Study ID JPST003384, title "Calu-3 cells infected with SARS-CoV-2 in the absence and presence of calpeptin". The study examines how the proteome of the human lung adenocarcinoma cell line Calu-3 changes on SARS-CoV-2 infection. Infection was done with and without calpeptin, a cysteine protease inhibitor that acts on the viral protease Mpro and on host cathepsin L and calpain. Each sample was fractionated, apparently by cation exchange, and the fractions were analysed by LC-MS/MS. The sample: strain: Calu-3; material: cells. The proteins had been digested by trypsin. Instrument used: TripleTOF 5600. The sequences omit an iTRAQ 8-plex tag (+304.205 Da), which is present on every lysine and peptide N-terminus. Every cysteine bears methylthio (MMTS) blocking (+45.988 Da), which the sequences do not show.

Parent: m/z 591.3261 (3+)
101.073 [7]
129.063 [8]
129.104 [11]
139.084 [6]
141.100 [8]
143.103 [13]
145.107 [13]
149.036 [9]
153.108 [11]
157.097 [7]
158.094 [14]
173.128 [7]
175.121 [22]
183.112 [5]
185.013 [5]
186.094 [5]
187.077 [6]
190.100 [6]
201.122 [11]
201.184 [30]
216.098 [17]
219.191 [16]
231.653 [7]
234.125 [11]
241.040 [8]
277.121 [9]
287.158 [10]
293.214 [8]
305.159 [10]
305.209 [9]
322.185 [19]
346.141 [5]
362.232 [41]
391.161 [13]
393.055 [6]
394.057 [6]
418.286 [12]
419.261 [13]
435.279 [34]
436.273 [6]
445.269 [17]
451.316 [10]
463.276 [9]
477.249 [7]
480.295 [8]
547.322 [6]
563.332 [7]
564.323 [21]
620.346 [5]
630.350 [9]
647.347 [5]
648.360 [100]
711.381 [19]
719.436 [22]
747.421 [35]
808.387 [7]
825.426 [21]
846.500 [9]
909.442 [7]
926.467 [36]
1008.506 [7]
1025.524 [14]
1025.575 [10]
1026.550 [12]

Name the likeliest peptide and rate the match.
GTQGVVTNFEIFR - very high, 99%

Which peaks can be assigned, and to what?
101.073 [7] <?>
129.063 [8] <?>
129.104 [11] <GV-CO internal>
139.084 [6] <?>
141.100 [8] <?>
143.103 [13] <?>
145.107 [13] <?>
149.036 [9] <?>
153.108 [11] <?>
157.097 [7] <GV internal>
158.094 [14] <y1-NH3>
173.128 [7] <VT-CO internal>
175.121 [22] <y1>
183.112 [5] <VT-H2O internal>
185.013 [5] <?>
186.094 [5] <?>
187.077 [6] <?>
190.100 [6] <?>
201.122 [11] <VT internal>
201.184 [30] <?>
216.098 [17] <TN internal>
219.191 [16] <?>
231.653 [7] <?>
234.125 [11] <?>
241.040 [8] <?>
277.121 [9] <?>
287.158 [10] <?>
293.214 [8] <?>
305.159 [10] <y2-NH3>
305.209 [9] <?>
322.185 [19] <y2>
346.141 [5] <?>
362.232 [41] <b1>
391.161 [13] <NFE internal>
393.055 [6] <?>
394.057 [6] <?>
418.286 [12] <?>
419.261 [13] <?>
435.279 [34] <y3>
436.273 [6] <?>
445.269 [17] <b2-H2O>
451.316 [10] <?>
463.276 [9] <b2>
477.249 [7] <?>
480.295 [8] <?>
547.322 [6] <?>
563.332 [7] <?>
564.323 [21] <y4>
620.346 [5] <?>
630.350 [9] <b4-H2O>
647.347 [5] <?>
648.360 [100] <b4>
711.381 [19] <y5>
719.436 [22] <a5>
747.421 [35] <b5>
808.387 [7] <y6-NH3>
825.426 [21] <y6>
846.500 [9] <b6>
909.442 [7] <y7-NH3>
926.467 [36] <y7>
1008.506 [7] <y8-NH3>
1025.524 [14] <y8>
1025.575 [10] <?>
1026.550 [12] <?>

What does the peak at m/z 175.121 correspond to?
The peak at m/z 175.121 is the ion y1, which here means the last residue (R), charge 1+.

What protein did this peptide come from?
Eukaryotic translation initiation factor 3 subunit B (EIF3B, P55884), residues 536 to 548.